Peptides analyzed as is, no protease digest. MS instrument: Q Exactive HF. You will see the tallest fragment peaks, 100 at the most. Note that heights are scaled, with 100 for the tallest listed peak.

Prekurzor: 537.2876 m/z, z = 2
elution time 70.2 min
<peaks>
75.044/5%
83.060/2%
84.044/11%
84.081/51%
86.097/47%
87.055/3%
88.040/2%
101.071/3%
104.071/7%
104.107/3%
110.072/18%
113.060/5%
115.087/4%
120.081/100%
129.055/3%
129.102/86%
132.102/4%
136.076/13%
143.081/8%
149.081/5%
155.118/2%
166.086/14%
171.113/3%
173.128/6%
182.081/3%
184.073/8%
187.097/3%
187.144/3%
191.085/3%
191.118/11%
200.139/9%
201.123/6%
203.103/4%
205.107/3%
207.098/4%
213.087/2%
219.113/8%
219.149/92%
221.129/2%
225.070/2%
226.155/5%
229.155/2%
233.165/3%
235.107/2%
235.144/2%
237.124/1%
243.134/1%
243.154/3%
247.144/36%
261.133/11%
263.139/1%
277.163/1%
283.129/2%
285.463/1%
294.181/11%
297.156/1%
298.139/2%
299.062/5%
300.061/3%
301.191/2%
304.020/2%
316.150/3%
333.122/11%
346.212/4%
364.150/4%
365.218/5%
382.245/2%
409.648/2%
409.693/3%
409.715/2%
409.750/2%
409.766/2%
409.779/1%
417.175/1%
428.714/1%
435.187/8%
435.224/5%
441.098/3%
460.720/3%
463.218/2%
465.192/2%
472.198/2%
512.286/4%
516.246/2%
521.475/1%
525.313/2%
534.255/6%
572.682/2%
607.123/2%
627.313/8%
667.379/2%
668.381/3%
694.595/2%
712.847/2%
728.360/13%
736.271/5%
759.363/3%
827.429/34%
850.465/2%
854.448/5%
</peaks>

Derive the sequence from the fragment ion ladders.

A neutral mass of 1072.561 Da follows from the precursor at m/z 537.2876 with charge 2+.

y-ion ladder, read starting at the C-terminus, from H2O plus a proton (19.018):
y1 166.086: +147.068 = F
y2 294.181: +128.095 = K
y3 365.218: +71.037 = A
y4 512.286: +147.068 = F
y5 627.313: +115.027 = D
y6 728.360: +101.047 = T
y7 827.429: +99.069 = V
MH+ minus the last y ion: 246.14 = a gap (could be F + V, in either order)

With a proton (1.007) as the starting point, the b ladder from the N-terminus reads:
b2 247.144: +246.137 = a gap (could be F + V, in either order)
b3 346.212: +99.068 = V

Together the steps give <gap 246.137>VTDFAKF, with each open stretch written as its mass.

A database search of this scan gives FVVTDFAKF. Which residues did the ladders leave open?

FV accounts for the 246.137 gap (calc. 246.137).
Calculated mass 1072.559 Da; observed 1072.561 Da.

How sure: 0.99
Interpreted peaks: immonium K-NH3 at 84.08, immonium D at 88.04, immonium F at 120.08, y1 at 166.09, a2 at 219.15, b2 at 247.14, y2 at 294.18, VTD-H2O internal at 298.14, VTD internal at 316.15, b3 at 346.21, TDF internal at 364.15, y3 at 365.22, TDFA internal at 435.19, VTDF internal at 463.22, y4 at 512.29, y5 at 627.31, y6 at 728.36, y7 at 827.43